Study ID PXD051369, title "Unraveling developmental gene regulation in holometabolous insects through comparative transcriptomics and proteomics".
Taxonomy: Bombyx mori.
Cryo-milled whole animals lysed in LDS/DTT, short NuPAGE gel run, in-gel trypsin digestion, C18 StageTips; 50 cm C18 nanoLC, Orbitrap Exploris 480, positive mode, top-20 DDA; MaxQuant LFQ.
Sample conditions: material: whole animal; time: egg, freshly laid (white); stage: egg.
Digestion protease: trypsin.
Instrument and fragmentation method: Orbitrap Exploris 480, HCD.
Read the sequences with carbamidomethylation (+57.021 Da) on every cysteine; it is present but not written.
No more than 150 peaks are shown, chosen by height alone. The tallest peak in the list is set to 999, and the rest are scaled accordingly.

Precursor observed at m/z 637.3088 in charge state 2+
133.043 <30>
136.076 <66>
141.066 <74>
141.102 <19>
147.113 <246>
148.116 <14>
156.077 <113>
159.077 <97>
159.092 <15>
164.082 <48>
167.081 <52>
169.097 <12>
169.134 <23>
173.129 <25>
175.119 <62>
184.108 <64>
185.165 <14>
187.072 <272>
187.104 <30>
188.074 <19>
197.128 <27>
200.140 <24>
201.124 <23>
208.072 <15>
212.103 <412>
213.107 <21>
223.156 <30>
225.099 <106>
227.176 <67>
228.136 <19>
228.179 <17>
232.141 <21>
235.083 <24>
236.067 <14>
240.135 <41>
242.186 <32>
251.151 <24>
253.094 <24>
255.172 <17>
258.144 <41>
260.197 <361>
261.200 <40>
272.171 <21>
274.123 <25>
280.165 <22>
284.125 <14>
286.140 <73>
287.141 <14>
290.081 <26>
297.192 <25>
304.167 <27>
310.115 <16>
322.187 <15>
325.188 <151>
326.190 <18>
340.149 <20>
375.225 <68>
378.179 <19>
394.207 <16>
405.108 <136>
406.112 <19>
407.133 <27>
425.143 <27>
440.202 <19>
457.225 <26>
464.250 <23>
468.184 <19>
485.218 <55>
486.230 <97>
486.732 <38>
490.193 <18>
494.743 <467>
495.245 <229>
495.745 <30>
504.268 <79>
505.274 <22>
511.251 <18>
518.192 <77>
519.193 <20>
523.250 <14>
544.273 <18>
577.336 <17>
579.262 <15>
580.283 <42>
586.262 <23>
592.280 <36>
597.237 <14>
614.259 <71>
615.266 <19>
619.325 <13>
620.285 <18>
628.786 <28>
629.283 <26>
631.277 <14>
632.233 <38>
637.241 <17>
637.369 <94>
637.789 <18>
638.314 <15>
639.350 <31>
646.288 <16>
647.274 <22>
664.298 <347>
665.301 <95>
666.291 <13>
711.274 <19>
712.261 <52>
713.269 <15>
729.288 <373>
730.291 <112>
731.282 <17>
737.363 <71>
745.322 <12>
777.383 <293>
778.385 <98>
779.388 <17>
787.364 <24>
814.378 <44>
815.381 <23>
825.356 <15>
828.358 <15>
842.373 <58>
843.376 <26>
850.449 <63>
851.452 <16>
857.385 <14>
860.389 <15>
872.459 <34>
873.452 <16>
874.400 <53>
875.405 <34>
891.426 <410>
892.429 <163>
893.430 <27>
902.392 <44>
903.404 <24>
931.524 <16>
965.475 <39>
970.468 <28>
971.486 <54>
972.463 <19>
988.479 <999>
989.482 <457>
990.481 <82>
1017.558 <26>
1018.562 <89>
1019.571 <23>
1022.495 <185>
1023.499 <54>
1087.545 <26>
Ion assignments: 133.043 = imm. C(cam), 147.113 = y1, 148.116 = y1 iso1, 159.077 = a2, 169.134 = int(VP-CO), 184.108 = int(PN-CO), 187.072 = b2, 188.074 = b2 iso1, 197.128 = int(VP), 200.140 = int(NI-CO), 212.103 = int(PN), 213.107 = int(PN) iso1, 228.136 = int(NI), 242.186 = y2-H2O, 258.144 = a3, 260.197 = y2, 261.200 = y2 iso1, 274.123 = int(IC), 286.140 = b3, 287.141 = b3 iso1, 290.081 = int(CE), 325.188 = int(PNI), 326.190 = int(PNI) iso1, 375.225 = y3, 405.108 = int(CED), 406.112 = int(CED) iso1, 485.218 = int(PNIC), 486.230 = y8-NH3^2, 486.732 = y8-NH3^2 iso1, 494.743 = y8^2, 495.245 = y8^2 iso1, 495.745 = y8^2 iso2, 504.268 = y4, 505.274 = y4 iso1, 518.192 = int(ICED), 519.193 = int(ICED) iso1, 544.273 = y9^2, 614.259 = int(PNICE), 615.266 = int(PNICE) iso1, 646.288 = y5-H2O, 647.274 = y5-NH3, 664.298 = y5, 665.301 = y5 iso1, 729.288 = int(PNICED), 730.291 = int(PNICED) iso1, 777.383 = y6, 778.385 = y6 iso1, 779.388 = y6 iso2, 874.400 = y7-NH3, 875.405 = y7-NH3 iso1, 891.426 = y7, 892.429 = y7 iso1, 893.430 = y7 iso2, 970.468 = y8-H2O, 988.479 = y8, 989.482 = y8 iso1, 990.481 = y8 iso2, 1087.545 = y9
First choice: ADVPNICEDLK
Match probability: 99%
Lower-ranked matches: none found
Modified residues: only the fixed ones
Theoretical neutral mass: 1272.6020 Da
Precursor mass error: +0.8 ppm
Backbone bonds with an ion: 9 of 10
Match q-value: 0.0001
Organism: Bombyx mori
Observed mass: 1272.603 Da
Residues whose order the peaks leave open: A1-D2